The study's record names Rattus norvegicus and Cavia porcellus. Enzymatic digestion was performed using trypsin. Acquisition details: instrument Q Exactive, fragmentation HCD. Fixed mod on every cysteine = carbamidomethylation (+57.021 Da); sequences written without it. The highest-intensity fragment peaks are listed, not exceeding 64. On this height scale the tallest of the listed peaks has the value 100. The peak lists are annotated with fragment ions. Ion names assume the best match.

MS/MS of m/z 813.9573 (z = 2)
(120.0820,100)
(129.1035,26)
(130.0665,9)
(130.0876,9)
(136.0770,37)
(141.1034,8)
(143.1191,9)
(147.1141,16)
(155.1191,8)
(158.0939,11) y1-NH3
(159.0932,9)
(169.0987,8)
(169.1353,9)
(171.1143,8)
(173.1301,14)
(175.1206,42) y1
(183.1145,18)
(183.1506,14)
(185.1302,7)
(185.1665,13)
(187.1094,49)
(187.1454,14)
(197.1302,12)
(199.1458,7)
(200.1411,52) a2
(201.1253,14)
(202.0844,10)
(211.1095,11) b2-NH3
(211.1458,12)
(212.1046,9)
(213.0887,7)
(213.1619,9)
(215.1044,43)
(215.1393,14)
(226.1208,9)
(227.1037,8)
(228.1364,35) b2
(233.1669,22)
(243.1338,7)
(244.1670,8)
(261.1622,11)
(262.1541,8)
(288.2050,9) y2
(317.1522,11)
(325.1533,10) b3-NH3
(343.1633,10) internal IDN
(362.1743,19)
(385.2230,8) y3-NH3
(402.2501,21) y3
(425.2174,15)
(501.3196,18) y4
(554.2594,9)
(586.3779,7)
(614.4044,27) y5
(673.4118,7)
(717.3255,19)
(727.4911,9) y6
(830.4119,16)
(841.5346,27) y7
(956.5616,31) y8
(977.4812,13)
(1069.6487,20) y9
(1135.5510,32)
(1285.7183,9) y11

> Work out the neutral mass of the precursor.
Neutral mass: 1625.900 Da; formula: (m/z − 1.00728) × 2.

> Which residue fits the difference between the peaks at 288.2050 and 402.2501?
Taking the difference yields 114.0451, in agreement with asparagine (N), residue mass 114.0429.

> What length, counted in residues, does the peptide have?
The peptide is 14 residues long.

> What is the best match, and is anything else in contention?
NLNSEIDNILVNLR
How sure: firm, 99%

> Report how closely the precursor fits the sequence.
The error is +16.2 ppm, given a calculated m/z of 813.9441.

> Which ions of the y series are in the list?
y1, y2, y3, y4, y5, y6, y7, y8, y9 and y11.